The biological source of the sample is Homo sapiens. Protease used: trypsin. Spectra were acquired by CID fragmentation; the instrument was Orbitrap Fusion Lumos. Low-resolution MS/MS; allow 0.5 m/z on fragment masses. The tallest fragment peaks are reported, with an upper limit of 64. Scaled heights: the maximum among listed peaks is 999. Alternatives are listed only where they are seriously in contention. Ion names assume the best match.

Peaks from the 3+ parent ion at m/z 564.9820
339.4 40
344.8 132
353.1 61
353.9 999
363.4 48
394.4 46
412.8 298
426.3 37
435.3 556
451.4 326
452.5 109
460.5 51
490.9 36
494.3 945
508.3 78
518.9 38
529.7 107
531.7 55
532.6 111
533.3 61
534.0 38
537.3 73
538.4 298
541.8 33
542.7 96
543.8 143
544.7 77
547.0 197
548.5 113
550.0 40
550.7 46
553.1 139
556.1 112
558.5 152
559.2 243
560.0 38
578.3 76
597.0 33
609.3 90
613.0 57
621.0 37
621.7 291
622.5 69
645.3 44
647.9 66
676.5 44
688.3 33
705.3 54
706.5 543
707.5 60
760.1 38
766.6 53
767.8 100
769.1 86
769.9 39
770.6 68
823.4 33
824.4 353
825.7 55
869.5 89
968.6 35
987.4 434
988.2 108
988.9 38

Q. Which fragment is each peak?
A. 451.4 [y1], 538.4 [y2], 609.3 [y3], 706.5 [y4], 353.9 [y4 2+], 869.5 [y5], 435.3 [y5 2+], 968.6 [y6], 824.4 [b4], 412.8 [b4 2+], 987.4 [b5], 494.3 [b5 2+], 542.7 [b6 2+], 344.8 [y4-H2O 2+], 621.7 [y8 2+ or b8 2+], 559.2 [prec-H2O 3+], 452.5 [y1 M+1], 707.5 [y4 M+1], 988.2 [b5 M+1]

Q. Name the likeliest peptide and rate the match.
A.
1. (tmtpro)-M(ox)C(cam)LVYPASK(tmtpro) (99%)

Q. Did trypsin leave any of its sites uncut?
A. None present.

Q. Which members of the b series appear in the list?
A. b4, b5 and b6.

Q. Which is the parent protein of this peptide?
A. Cytoskeleton-associated protein 5 (CKAP5, Q14008), residues 1316 to 1324.

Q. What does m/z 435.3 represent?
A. The ion y5 2+ gives the peak at m/z 435.3; it corresponds to the last 5 residues (YPASK), charge 2+.